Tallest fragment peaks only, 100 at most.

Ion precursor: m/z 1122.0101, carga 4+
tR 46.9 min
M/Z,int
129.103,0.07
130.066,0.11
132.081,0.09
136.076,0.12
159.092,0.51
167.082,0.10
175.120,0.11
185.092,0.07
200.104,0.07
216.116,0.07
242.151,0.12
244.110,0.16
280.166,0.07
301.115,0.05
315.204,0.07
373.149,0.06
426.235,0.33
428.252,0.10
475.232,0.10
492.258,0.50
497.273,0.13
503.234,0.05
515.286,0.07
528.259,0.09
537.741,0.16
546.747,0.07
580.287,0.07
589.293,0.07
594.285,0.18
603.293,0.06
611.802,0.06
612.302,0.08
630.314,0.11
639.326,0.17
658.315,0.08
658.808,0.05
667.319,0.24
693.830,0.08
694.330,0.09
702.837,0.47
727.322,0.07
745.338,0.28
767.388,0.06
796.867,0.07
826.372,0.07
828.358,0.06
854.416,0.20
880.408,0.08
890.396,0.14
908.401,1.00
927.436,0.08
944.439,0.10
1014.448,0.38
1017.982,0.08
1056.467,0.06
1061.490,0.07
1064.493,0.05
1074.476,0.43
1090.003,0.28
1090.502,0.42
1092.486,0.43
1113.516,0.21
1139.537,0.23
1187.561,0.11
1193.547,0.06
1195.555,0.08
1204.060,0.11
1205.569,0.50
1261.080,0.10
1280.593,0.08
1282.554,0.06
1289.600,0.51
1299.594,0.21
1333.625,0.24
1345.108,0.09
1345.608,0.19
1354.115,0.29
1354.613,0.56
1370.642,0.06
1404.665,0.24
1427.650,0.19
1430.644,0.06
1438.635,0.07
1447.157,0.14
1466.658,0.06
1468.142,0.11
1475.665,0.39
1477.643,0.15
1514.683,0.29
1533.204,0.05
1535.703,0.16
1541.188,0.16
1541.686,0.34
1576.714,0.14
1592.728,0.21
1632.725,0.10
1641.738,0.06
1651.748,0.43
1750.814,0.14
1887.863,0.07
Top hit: KGELSDDYPSLQAMGWEGNEVGSFHVHSGAWVC(+57.02)SQFPGYR (0.99)
Chemical formula: C199H282N54O62S2
Calculated monoisotopic mass: 4484.0015 Da
Explained intensity: 92%
Backbone bonds with an ion: 34 of 39
Protein: Beta-crystallin A4 (CRYBA4, P53673)
Location: 119-158
Species: Homo sapiens
Measured neutral mass: 4484.011 Da
Peak identities:
m/z 136.08: Y immonium
m/z 159.09: W immonium
m/z 167.08: int PS-H2O
m/z 175.12: y1
m/z 185.09: int PS
m/z 200.10: int QA
m/z 216.12: int GW-CO
m/z 242.15: int LQ
m/z 244.11: int GW
m/z 301.12: int EGN
m/z 373.15: int GWE
m/z 426.24: int PSLQ
m/z 428.25: b4
m/z 475.23: y4-NH3
m/z 492.26: y4
m/z 497.27: b5-H2O
m/z 503.23: b9^2+
m/z 515.29: b5
m/z 537.74: b10-H2O^2+
m/z 546.75: b10^2+
m/z 594.29: b11-H2O^2+
m/z 603.29: b11^2+
m/z 612.30: b6-H2O
m/z 630.31: b6
m/z 639.33: y5
m/z 658.32: b12-H2O^2+
m/z 658.81: b12-NH3^2+
m/z 667.32: b12^2+
m/z 693.83: b13-H2O^2+
m/z 694.33: b13-NH3^2+
m/z 702.84: b13^2+
m/z 727.32: b7-H2O
m/z 745.34: b7
m/z 767.39: y6
m/z 796.87: b15^2+
m/z 826.37: y14^2+
m/z 854.42: y7
m/z 880.41: a8
m/z 890.40: b8-H2O
m/z 908.40: b8
m/z 944.44: y16^2+
m/z 1014.45: y8
m/z 1017.98: y17^2+
m/z 1061.49: y18^2+
m/z 1064.49: a10
m/z 1074.48: b10-H2O
m/z 1090.00: y19^2+
m/z 1090.50: y19^2+ 13C
m/z 1092.49: b10
m/z 1113.52: y9
m/z 1139.54: y20^2+
m/z 1187.56: b11-H2O
m/z 1195.56: y21-NH3^2+
m/z 1204.06: y21^2+
m/z 1205.57: b11
m/z 1261.08: y22^2+
m/z 1280.59: y23-H2O^2+
m/z 1289.60: y23^2+
m/z 1299.59: y10
m/z 1333.63: b12
m/z 1345.11: y24-H2O^2+
m/z 1345.61: y24-NH3^2+
m/z 1354.12: y24^2+
m/z 1354.61: y24^2+ 13C
m/z 1370.64: y11
m/z 1404.67: b13
m/z 1427.65: y12
m/z 1438.64: y25-NH3^2+
m/z 1447.16: y25^2+
m/z 1466.66: y26-H2O^2+
m/z 1475.67: y26^2+
m/z 1477.64: b27-NH3^2+
m/z 1514.68: y13
m/z 1535.70: b14
m/z 1541.19: y27^2+
m/z 1541.69: y27^2+ 13C
m/z 1576.71: y28^2+
m/z 1592.73: b15
m/z 1651.75: y14
m/z 1750.81: y15
m/z 1887.86: y16

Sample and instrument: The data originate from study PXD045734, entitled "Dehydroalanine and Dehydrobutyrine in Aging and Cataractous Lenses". Sample species: Homo sapiens. The enzyme used for digestion was trypsin. Acquisition details: instrument Q Exactive, fragmentation HCD.